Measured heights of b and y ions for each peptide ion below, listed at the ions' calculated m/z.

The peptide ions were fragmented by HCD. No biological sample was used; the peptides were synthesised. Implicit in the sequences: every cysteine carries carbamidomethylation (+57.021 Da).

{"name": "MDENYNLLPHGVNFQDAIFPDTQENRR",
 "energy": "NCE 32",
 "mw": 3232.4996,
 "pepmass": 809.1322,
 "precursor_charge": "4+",
 "mz": [175.119, 223.135, 247.075, 351.686, 376.117, 402.210, 445.263, 459.723, 490.160, 508.249, 581.784, 638.326, 653.224, 673.844, 715.347, 731.358, 747.698, 767.266, 785.393, 795.387, 803.412, 823.087, 861.102, 868.921, 880.351, 915.456, 925.943, 953.470, 975.477, 996.485, 1003.988, 1015.492, 1034.827, 1072.517, 1121.043, 1177.585, 1234.127, 1291.149, 1346.681],
 "h": [5, 3, 36, 1, 12, 28, 2, 1, 7, 12, 12, 6, 5, 27, 32, 18, 51, 2, 14, 8, 10, 4, 8, 7, 4, 11, 14, 7, 7, 7, 35, 5, 8, 11, 100, 11, 4, 4, 5],
 "ann": ["y1", "y3^2+", "b2", "y5^2+", "b3", "y6^2+", "y3", "y7^2+", "b4", "y8^2+", "y9^2+", "y10^2+", "b5", "y11^2+", "y18^3+", "y12^2+", "y19^3+", "b6", "y20^3+", "y13^2+", "y6", "y21^3+", "y22^3+", "y14^2+", "b7", "y23^3+", "y15^2+", "y24^3+", "y16^2+", "y25^3+", "y17^2+", "y8", "y26^3+", "y18^2+", "y19^2+", "y20^2+", "y21^2+", "y22^2+", "y11"]}

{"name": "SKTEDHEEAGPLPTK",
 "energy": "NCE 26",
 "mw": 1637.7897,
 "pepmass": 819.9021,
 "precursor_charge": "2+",
 "mz": [216.134, 345.213, 561.251, 647.799, 698.310, 712.339, 827.353, 941.494, 956.396, 1027.433, 1078.553, 1193.580, 1294.591],
 "h": [20, 100, 31, 18, 19, 57, 18, 22, 19, 15, 53, 17, 93],
 "ann": ["b2", "y3", "b5", "b12^2+", "b6", "y13^2+", "b7", "y9", "b8", "b9", "y10", "y11", "b12"]}

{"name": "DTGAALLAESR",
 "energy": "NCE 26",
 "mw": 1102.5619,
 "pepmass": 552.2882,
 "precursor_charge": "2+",
 "mz": [175.119, 217.082, 262.151, 274.103, 344.703, 345.140, 380.222, 391.194, 415.740, 416.178, 444.251, 462.231, 494.775, 529.262, 575.315, 642.346, 688.399, 713.383, 759.436, 830.473, 842.425, 887.495],
 "h": [3, 24, 12, 24, 2, 35, 3, 20, 1, 38, 1, 78, 2, 33, 100, 13, 82, 4, 88, 15, 1, 61],
 "ann": ["y1", "b2", "y2", "b3", "y6^2+", "b4", "y7^2+", "y3", "y8^2+", "b5", "y9^2+", "y4", "y10^2+", "b6", "y5", "b7", "y6", "b8", "y7", "y8", "b9", "y9"]}

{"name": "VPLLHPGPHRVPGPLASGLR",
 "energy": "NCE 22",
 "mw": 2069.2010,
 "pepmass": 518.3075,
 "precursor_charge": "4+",
 "mz": [175.119, 197.128, 216.632, 252.150, 310.213, 345.224, 357.219, 357.719, 423.297, 432.257, 434.256, 434.259, 452.933, 453.267, 471.941, 474.774, 485.617, 503.294, 504.292, 523.312, 546.991, 549.978, 552.825, 560.355, 587.673, 616.378, 625.367, 630.370, 657.718, 678.897, 679.396, 707.407, 755.934, 784.465],
 "h": [1, 10, 1, 1, 2, 1, 1, 2, 1, 4, 1, 1, 3, 2, 1, 1, 1, 6, 53, 6, 3, 6, 1, 9, 11, 1, 54, 1, 100, 4, 3, 1, 6, 1],
 "ann": ["y1", "b2", "y4^2+", "y5^2+", "b3", "y3", "y7^2+", "b7^2+", "b4", "y4", "y9^2+", "b12^3+", "y13^3+", "b13^3+", "y14^3+", "b9^2+", "b14^3+", "y5", "y15^3+", "b15^3+", "b16^3+", "y16^3+", "b10^2+", "b5", "y17^3+", "y6", "y18^3+", "y12^2+", "y19^3+", "y13^2+", "b13^2+", "y14^2+", "y15^2+", "b15^2+"]}

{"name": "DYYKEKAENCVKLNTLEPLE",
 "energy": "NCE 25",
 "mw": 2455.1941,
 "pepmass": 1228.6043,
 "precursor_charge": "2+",
 "mz": [261.145, 358.197, 442.161, 487.240, 699.298, 701.372, 815.411, 815.415, 821.401, 827.393, 878.422, 898.430, 928.499, 928.946, 985.488, 1008.028, 1027.473, 1050.009, 1056.594, 1089.559, 1098.536, 1141.516, 1155.078, 1171.091, 1400.615, 1429.736],
 "h": [2, 27, 2, 7, 4, 2, 3, 3, 2, 5, 2, 4, 3, 3, 16, 3, 5, 100, 6, 4, 5, 3, 25, 10, 3, 2],
 "ann": ["y2", "y3", "b3", "y4", "b5", "y6", "y14^2+", "y7", "b13^2+", "b6", "b14^2+", "b7", "y8", "b15^2+", "b16^2+", "y17^2+", "b8", "b17^2+", "y9", "y18^2+", "b18^2+", "b9", "b19^2+", "y19^2+", "b11", "y12"]}